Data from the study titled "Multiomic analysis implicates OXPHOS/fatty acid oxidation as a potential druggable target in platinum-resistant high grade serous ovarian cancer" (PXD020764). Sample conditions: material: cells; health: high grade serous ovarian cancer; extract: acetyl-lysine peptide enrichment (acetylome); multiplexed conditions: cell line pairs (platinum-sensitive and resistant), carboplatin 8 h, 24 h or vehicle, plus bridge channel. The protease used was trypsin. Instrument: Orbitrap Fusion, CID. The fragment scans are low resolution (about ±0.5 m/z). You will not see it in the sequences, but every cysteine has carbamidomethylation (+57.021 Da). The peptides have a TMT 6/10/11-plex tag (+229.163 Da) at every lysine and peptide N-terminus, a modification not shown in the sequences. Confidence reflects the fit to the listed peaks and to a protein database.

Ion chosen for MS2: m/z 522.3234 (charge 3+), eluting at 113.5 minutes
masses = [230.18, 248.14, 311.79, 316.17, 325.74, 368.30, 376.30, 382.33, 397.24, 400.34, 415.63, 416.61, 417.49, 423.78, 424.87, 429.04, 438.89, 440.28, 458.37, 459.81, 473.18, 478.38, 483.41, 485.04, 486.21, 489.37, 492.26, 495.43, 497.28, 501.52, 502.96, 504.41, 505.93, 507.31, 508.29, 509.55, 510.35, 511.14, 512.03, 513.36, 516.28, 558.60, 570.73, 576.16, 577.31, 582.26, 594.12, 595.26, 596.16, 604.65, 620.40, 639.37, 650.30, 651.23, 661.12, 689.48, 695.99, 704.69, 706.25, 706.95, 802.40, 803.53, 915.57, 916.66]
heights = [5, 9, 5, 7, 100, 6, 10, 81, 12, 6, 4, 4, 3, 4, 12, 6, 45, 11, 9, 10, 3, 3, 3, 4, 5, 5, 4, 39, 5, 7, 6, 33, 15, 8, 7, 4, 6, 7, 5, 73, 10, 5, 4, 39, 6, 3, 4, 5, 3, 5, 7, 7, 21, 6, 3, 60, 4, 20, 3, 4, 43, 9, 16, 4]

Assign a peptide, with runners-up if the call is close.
{"AVIHLLLCQLR": "confident"}

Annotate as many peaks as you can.
- b4^2, 325.74
- b5^2, 382.33
- b3, 513.36
- y5, 689.48
- b6^2, 438.89
- y6, 802.40
- b7^2, 495.43
- y4, 576.16
- b4, 650.30
- y7, 915.57
- p-18^3, 516.28
- y7^2, 458.37
- y6 isotope, 803.53
- b9^2, 639.37
- b2, 400.34
- b4 isotope, 651.23
- y4 isotope, 577.31
- y7 isotope, 916.66
- b10^2, 695.99

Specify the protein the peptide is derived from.
DNA-directed RNA polymerase I subunit RPA1 (POLR1A, O95602), residues 115 to 125.

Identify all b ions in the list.
b2, b3, b4, b5, b6, b7, b9 and b10.

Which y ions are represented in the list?
y4, y5, y6 and y7.